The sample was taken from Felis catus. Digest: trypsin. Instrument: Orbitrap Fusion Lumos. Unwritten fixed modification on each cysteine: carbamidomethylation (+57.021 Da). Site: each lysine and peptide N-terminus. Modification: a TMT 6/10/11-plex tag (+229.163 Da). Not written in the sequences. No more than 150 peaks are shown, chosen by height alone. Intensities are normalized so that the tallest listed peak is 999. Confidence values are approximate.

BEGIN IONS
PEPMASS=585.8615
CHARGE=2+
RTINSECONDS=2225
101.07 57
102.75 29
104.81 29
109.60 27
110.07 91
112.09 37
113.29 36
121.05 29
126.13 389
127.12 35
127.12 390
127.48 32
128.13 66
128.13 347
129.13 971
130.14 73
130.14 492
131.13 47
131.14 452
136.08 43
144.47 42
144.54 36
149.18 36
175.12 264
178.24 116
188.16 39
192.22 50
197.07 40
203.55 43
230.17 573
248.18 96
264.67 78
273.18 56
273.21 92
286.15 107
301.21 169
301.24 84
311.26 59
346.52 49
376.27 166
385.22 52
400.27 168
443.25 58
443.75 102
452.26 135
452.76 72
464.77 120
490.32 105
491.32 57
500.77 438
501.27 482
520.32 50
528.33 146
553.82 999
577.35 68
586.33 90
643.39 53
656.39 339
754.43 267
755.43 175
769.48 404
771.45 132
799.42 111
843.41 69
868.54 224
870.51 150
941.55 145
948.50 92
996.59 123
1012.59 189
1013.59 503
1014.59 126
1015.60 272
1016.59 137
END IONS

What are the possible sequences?
AVQQLVQR
Estimated confidence: secure

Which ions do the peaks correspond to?
imm(Q) (101.07); imm(R-NH3) (112.09); tag reporter (126.13); tag reporter (127.12); tag reporter (127.12); tag reporter (128.13); tag reporter (128.13); tag reporter (129.13); tag reporter (130.14); tag reporter (130.14); tag reporter (131.13); tag reporter (131.14); y1 (175.12); cleaved tag (230.17); a1 (273.21); y2-NH3 (286.15); b1 (301.21); y3-NH3 (385.22); b2 (400.27); b3 (528.33); p-NH3²⁺ (577.35); y5 (643.39); b4 (656.39); b5 (769.48); y6 (771.45); b6 (868.54); y7 (870.51)

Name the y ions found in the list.
y1, y5, y6 and y7.

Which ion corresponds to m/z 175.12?
The peak at m/z 175.12 is y1: the last residue (R), charge 1+.

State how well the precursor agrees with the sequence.
Theoretical m/z = 585.8614, thus error = +0.1 ppm.

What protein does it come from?
Aminopeptidase P N-terminal domain-containing protein (XPNPEP3, A0ABI8ACG2), residues 235 to 242.